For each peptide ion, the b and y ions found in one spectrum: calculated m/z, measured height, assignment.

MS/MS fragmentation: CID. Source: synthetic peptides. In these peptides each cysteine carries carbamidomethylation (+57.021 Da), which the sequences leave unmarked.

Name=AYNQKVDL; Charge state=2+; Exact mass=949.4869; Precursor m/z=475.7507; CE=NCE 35
mz|RelativeIntensity [%]|ion
235.108|32|b2
247.129|30|y2
301.679|1|y5++
346.197|5|y3
349.151|7|b3
352.690|3|b6++
358.701|18|y6++
410.203|41|b7++
440.232|16|y7++
602.351|16|y5
605.304|7|b5
704.373|51|b6
716.394|100|y6
819.400|30|b7

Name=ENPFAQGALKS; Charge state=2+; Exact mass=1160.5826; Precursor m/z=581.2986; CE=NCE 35
mz|RelativeIntensity [%]|ion
234.145|13|y2
244.093|12|b2
347.229|8|y3
418.266|3|y4
459.756|100|y9++
475.287|25|y5
488.214|4|b4
516.777|3|y10++
528.777|18|b10++
559.251|8|b5
603.346|15|y6
674.383|17|y7
687.310|15|b6
744.331|2|b7
815.368|6|b8
821.452|5|y8
918.504|57|y9
928.452|38|b9

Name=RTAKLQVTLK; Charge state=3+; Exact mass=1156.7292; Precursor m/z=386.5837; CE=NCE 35
mz|RelativeIntensity [%]|ion
129.582|30|b2++
147.113|40|y1
285.690|40|b5++
329.193|20|b3
351.231|30|y6++
361.245|20|y3
399.253|10|b7++
449.777|20|b8++
457.288|80|b4
460.313|50|y4
506.319|100|b9++
570.372|20|b5
588.372|30|y5

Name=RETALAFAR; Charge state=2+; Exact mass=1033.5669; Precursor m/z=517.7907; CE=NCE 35
mz|RelativeIntensity [%]|ion
175.119|42|y1
229.622|19|b4++
246.156|4|y2
286.151|12|b2
387.199|8|b3
393.224|15|y3
395.216|8|b7++
430.735|4|b8++
458.236|12|b4
464.262|38|y4
571.320|31|b5
577.346|19|y5
642.357|96|b6
648.383|27|y6
749.430|77|y7
789.425|77|b7
860.462|100|b8
878.473|81|y8

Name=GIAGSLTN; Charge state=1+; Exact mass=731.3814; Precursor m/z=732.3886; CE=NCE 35
mz|RelativeIntensity [%]|ion
234.108|5|y2
347.193|8|y3
386.203|14|b5
434.225|5|y4
491.246|23|y5
499.287|64|b6
562.283|100|y6
600.335|91|b7

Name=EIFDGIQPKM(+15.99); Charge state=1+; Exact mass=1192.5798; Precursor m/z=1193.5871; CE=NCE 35
mz|RelativeIntensity [%]|ion
390.202|1|b3
391.201|70|y3
505.229|3|b4
519.260|11|y4
562.251|9|b5
632.344|4|y5
675.335|36|b6
689.365|100|y6
803.393|59|b7
804.392|17|y7
900.446|5|b8
951.460|19|y8
1028.541|17|b9
1064.544|8|y9

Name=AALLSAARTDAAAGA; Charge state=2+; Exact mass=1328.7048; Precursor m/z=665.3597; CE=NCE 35
mz|RelativeIntensity [%]|ion
218.114|4|y3
256.166|2|b3
289.151|4|y4
360.188|2|y5
369.250|3|b4
456.282|2|b5
475.215|2|y6
481.239|1|y11++
485.769|2|b10++
521.288|14|b11++
527.319|5|b6
537.781|2|y12++
556.807|68|b12++
576.262|12|y7
592.325|100|b13++
594.323|6|y13++
598.356|6|b7
620.836|48|b14++
629.841|9|y14++
732.363|5|y8
754.457|7|b8
803.401|8|y9
855.505|5|b9
874.438|4|y10
961.470|8|y11
970.532|8|b10
1041.569|16|b11
1074.554|1|y12
1112.606|29|b12
1183.643|3|b13

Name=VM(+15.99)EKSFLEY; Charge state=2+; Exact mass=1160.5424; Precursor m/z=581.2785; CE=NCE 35
mz|RelativeIntensity [%]|ion
182.081|13|y1
247.111|13|b2
311.124|8|y2
376.154|3|b3
424.208|4|y3
426.220|5|b7++
490.742|100|b8++
504.249|3|b4
531.744|4|y8++
658.308|2|y5
738.349|9|b6
786.403|3|y6
851.433|41|b7
915.446|23|y7
980.476|44|b8
1062.481|1|y8

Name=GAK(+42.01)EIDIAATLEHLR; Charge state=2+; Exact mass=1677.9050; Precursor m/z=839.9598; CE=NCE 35
mz|RelativeIntensity [%]|ion
288.203|5|y2
299.171|15|b3
425.262|24|y3
428.214|14|b4
541.298|11|b5
554.305|31|y4
563.311|1|b11++
626.356|3|y11++
627.832|2|b12++
656.325|17|b6
667.389|25|y5
690.878|4|y12++
696.362|2|b13++
752.904|2|b14++
768.436|43|y6
769.409|45|b7
775.930|15|y13++
811.449|7|y14++
910.510|100|y8
911.483|57|b9
1012.531|6|b10
1023.595|43|y9
1125.615|3|b11
1138.621|64|y10
1251.706|29|y11
1254.658|4|b12
1380.748|17|y12
1391.717|5|b13
1504.801|8|b14

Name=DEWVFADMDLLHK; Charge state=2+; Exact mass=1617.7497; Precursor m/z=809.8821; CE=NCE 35
mz|RelativeIntensity [%]|ion
245.077|2|b2
284.172|3|y2
397.256|4|y3
431.156|33|b3
510.340|7|y4
530.225|21|b4
545.273|3|y9++
594.808|3|y10++
625.367|6|y5
677.293|8|b5
687.847|19|y11++
748.330|7|b6
752.369|6|y12++
756.407|17|y6
863.357|5|b7
871.434|28|y7
942.471|44|y8
994.398|3|b8
1089.540|100|y9
1109.424|3|b9
1188.608|26|y10
1222.509|4|b10
1335.593|4|b11
1374.688|2|y11
1472.651|7|b12

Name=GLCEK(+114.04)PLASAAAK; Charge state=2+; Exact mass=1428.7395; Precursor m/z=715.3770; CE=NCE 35
mz|RelativeIntensity [%]|ion
218.150|1|y2
289.187|3|y3
331.143|6|b3
360.224|4|y4
447.256|13|y5
460.186|5|b4
485.788|5|y9++
518.293|10|y6
550.309|1|y10++
606.806|1|b11++
630.324|77|y11++
686.866|5|y12++
702.324|38|b5
728.430|100|y8
912.461|4|b7
970.568|23|y9
983.498|9|b8
1070.530|2|b9
1099.611|16|y10
1141.567|3|b10
1212.604|3|b11
1259.641|2|y11
1283.641|3|b12

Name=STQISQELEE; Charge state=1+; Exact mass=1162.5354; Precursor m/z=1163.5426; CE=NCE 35
mz|RelativeIntensity [%]|ion
430.230|3|b4
517.262|2|b5
645.320|6|b6
647.288|5|y5
734.320|15|y6
774.363|29|b7
847.404|7|y7
887.447|52|b8
975.463|8|y8
1016.490|100|b9
1076.511|2|y9